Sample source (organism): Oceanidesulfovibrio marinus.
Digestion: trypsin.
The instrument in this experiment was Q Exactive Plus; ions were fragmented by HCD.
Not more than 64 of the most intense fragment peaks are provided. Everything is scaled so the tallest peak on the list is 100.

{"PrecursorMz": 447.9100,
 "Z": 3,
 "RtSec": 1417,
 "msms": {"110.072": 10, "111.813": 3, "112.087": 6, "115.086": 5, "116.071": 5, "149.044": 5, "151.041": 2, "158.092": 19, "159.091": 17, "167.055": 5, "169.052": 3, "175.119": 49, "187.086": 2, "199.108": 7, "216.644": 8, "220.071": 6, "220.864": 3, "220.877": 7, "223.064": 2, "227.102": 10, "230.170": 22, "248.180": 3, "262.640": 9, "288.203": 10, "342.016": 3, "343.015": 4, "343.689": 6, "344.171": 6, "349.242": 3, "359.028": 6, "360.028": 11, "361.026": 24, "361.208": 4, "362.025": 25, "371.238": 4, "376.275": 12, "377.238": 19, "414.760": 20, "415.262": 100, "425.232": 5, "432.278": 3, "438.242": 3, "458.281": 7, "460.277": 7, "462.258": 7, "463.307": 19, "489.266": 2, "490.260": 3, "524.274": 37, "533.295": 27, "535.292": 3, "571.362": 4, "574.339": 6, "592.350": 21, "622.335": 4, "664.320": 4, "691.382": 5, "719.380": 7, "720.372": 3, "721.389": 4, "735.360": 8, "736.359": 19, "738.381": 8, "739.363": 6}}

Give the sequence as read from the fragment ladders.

The precursor sits at m/z 447.9100 with charge 3+, so the neutral mass is 1340.708 Da.

y ions read from the C-terminal end; the starting point is water plus a proton (19.018):
y1 376.275: +357.257 = K(+229.16)
y2 463.307: +87.032 = S
y3 592.350: +129.043 = E
y4 721.389: +129.039 = E
Step from the final y ion to the whole peptide (MH+): 620.33 = a gap, not read here

The b series goes from the N-terminus, and its starting value is a proton (1.007):
b1 377.238: +376.231 = F with the terminal +229.16
b2 524.274: +147.036 = M(+15.99)

Joining the ladders at b 524.274 and y 721.389: 97.06 = P

Record: peptide [TMT6plex]-FM[Oxidation]PEESK[TMT6plex], matched; mass 1340.705 Da, calculated.

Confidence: almost certain
Ion assignments:
| m/z | ion |
|---|---|
| 230.170 | whole tag |
| 349.242 | a1+ |
| 376.275 | y1+ |
| 377.238 | b1+ |
| 460.277 | b2-CH4SO+ |
| 463.307 | y2+ |
| 524.274 | b2+ |
| 574.339 | y3-H2O+ |
| 592.350 | y3+ |
| 721.389 | y4+ |